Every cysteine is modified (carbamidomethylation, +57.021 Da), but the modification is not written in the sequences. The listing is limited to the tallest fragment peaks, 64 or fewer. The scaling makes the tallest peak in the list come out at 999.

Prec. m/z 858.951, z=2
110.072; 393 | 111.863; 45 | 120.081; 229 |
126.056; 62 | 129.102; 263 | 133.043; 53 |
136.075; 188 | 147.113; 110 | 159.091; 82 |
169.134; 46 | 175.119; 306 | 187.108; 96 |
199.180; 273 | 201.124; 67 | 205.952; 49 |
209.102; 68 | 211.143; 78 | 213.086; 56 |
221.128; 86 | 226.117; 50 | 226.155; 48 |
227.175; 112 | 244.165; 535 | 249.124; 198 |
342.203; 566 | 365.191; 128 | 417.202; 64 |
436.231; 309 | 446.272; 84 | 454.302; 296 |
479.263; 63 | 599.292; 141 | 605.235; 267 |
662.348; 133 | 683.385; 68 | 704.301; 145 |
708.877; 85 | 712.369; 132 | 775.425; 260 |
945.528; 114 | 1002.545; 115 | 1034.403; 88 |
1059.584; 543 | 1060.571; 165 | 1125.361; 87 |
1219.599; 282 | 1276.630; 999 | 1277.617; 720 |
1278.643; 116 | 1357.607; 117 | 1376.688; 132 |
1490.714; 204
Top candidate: ILDVGCGGGLLSESLAR
Posterior probability: 99%
Modifications: only the fixed ones; Molecular formula: C72H125N21O25S; Calculated monoisotopic mass: 1715.8876 Da; Intensity explained: 41%; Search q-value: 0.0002; Organism: Apis mellifera; Neutral mass: 1715.887 Da; Order taken from the database: G9-L10, S12-E13, S14-A16
Peak labels: 1276.630 y13 | 342.203 b3 | 1059.584 y11 | 175.119 y1 | 1219.599 y12 | 199.180 a2 | 775.425 y7 | 1490.714 y15 | 662.348 y6 | 1002.545 y10 | 945.528 y9 | 227.175 b2 | 446.272 y4 | 201.124 int(LS) | 133.043 imm C(cam)

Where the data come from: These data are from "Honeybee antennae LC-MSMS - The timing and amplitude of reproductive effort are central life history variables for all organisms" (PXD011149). The sample analysed here came from Apis mellifera. Enzyme used for proteolysis: trypsin. The instrument was Q Exactive.